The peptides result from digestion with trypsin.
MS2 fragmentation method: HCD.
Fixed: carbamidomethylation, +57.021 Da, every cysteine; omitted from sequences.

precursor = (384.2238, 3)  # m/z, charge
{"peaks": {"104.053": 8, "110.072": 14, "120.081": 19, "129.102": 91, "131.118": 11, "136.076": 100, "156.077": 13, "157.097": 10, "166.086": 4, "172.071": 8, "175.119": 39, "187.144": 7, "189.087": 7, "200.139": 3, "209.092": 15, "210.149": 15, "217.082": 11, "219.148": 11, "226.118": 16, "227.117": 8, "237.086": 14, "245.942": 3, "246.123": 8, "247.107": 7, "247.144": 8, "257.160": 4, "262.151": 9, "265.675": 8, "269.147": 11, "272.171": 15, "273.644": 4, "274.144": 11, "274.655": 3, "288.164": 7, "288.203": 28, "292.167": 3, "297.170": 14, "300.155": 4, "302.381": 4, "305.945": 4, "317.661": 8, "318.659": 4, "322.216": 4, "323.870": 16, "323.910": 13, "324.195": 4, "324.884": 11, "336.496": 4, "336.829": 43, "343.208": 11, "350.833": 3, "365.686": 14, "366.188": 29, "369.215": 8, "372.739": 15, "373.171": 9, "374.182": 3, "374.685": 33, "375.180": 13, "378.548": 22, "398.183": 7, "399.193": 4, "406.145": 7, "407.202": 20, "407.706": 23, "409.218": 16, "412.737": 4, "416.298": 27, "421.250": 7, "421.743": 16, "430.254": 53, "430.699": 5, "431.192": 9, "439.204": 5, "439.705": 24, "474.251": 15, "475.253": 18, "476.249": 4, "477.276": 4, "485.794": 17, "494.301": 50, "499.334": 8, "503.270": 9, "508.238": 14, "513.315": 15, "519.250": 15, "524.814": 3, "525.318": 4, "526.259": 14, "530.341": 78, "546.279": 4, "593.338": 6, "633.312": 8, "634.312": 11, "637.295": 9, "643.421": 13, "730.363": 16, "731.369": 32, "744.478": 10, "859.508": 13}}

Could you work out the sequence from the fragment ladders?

The precursor appears at m/z 384.2238 with charge 3+; its neutral mass is 1149.650 Da.

y ladder (C-terminus first), start = water + proton (19.018):
y1 175.119: +156.101 = R
y2 288.203: +113.084 = L/I
y3 416.298: +128.095 = K
y4 530.341: +114.043 = N
y5 643.421: +113.080 = L/I
y6 744.478: +101.057 = T
y7 859.508: +115.030 = D
Delta (MH+ - last y): 291.15 = a mass that would fit K + Y

b ions, from the N-terminus, starting at a proton (1.007):
b2 292.167: +291.160 = a mass that would fit K + Y
b4 508.238: +216.071 = a mass that would fit D + T, or E + S

Partial sequence: [291.160 Da]DTLNKLR. Each L may be isoleucine.

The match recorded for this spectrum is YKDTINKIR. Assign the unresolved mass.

291.160 Da is YK, whose residues add up to 291.158.
Whole peptide: calculated 1149.651 Da, measured 1149.650.

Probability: 0.99
Ions assigned: imm Y = 136.076, y1 = 175.119, y3-NH3(2+) = 200.139, y4-NH3(2+) = 257.160, y4(2+) = 265.675, y2 = 288.203, b2 = 292.167, y5(2+) = 322.216, y6(2+) = 372.739, parent-NH3(3+) = 378.548, y3 = 416.298, y7-H2O(2+) = 421.250, y7-NH3(2+) = 421.743, y7(2+) = 430.254, y8-NH3(2+) = 485.794, y8(2+) = 494.301, b4 = 508.238, y4-NH3 = 513.315, y4 = 530.341, y5 = 643.421, y6 = 744.478, y7 = 859.508
Apparently also in the isolation window: NGVM[+15.9949]PSHFSR, 3+, precursor 383.18. Ions: b2 = 172.071, y2 = 262.151, y3 = 409.218, y4 = 546.279, y5 = 633.312, y6 = 730.363